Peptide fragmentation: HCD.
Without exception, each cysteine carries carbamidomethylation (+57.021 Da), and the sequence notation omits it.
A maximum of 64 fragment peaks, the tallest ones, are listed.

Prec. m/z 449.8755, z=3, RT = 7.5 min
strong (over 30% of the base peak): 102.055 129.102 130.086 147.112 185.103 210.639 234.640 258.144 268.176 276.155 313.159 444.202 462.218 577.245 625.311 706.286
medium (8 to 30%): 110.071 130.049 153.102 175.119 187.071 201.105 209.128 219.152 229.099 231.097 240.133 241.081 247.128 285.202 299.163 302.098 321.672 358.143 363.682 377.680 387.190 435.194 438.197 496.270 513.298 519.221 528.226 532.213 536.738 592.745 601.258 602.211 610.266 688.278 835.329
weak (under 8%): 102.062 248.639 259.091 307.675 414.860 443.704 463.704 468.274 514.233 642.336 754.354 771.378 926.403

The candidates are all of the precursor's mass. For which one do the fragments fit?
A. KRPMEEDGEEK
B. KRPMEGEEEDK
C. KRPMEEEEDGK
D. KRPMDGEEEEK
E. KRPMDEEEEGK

A
How many b and y ions does each candidate match? 16 for A, 10 for B, 12 for C, 9 for D and 9 for E.

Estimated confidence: 0.90
Peak labels: 147.112 -> y1, 276.155 -> y2, 462.218 -> y4, 577.245 -> y5, 706.286 -> y6, 835.329 -> y7, 532.213 -> y9++, 610.266 -> y10++, 285.202 -> b2, 513.298 -> b4, 642.336 -> b5, 321.672 -> b5++, 771.378 -> b6, 443.704 -> b7++, 536.738 -> b9++, 601.258 -> b10++, 129.102 -> y1-H2O, 130.086 -> y1-NH3, 258.144 -> y2-H2O, 387.190 -> y3-H2O, 688.278 -> y6-H2O, 268.176 -> b2-NH3, 496.270 -> b4-NH3, 248.639 -> b4-NH3++, 625.311 -> b5-NH3, 313.159 -> b5-NH3++, 754.354 -> b6-NH3, 377.680 -> b6-NH3++, 435.194 -> b7-NH3++, 926.403 -> b8-NH3, 463.704 -> b8-NH3++, 528.226 -> b9-NH3++, 592.745 -> b10-NH3++, 444.202 -> precursor-NH3+++, 187.071 -> int GE, 201.105 -> int PM-CO, 229.099 -> int PM, 231.097 -> int EE-CO, 241.081 -> int EE-H2O, 259.091 -> int EE, 302.098 -> int EDG, 358.143 -> int PME, 602.211 -> int PMEED, 102.055 -> imm. E